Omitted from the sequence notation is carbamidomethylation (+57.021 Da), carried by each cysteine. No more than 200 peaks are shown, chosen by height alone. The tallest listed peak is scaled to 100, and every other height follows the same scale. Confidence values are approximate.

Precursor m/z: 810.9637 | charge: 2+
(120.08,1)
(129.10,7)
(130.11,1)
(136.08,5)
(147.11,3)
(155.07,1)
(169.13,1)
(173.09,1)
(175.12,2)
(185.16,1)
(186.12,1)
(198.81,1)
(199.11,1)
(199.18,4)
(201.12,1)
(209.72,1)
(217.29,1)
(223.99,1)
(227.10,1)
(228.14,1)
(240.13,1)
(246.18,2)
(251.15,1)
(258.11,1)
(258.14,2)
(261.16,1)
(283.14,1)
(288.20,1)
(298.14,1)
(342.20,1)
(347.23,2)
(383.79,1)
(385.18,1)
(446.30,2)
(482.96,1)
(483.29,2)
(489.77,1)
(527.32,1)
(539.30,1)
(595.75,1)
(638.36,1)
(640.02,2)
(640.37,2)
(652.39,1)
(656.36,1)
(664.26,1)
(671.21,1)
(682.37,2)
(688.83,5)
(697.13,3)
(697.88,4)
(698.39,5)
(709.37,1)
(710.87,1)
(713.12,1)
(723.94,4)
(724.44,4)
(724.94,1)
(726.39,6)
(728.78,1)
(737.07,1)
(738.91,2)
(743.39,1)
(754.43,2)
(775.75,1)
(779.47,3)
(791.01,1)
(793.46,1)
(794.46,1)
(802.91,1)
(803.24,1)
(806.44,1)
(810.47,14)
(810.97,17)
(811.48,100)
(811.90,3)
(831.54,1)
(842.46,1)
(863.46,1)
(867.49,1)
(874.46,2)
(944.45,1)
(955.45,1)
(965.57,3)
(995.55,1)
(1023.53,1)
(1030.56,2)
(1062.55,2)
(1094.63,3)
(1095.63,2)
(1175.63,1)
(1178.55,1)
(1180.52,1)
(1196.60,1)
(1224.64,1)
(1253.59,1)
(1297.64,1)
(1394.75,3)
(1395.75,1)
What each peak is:
- y1, 147.11
- y2, 246.18
- y3, 347.23
- y4, 446.30
- y7, 779.47
- y9, 965.57
- y9^2, 483.29
- y10, 1094.63
- y12^2, 640.37
- y13, 1394.75
- y13^2, 697.88
- y14^2, 754.43
- b3, 342.20
- b5, 527.32
- b6, 656.36
- b7, 743.39
- b8, 842.46
- b10, 1062.55
- b11, 1175.63
- y1-18, 129.10
- y10-17^2, 539.30
- b6-18, 638.36
- a2, 199.18
- prec^2, 810.97
- Y immonium, 136.08
- y1-18 13C, 130.11
- y13^2 13C, 698.39
- y10 13C, 1095.63
- y13 13C, 1395.75
Putative peptide: LIDGKESVGYLVTVK
Assignment confidence: 0.99
Formula: C74H125N17O23
Error: -0.4 ppm
Explained intensity: 28%
Neutral mass: 1619.913 Da
Order taken from the database: G4-K5, G9-Y10

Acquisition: The digesting enzyme was trypsin. Run on LTQ Orbitrap Elite, fragmented with HCD.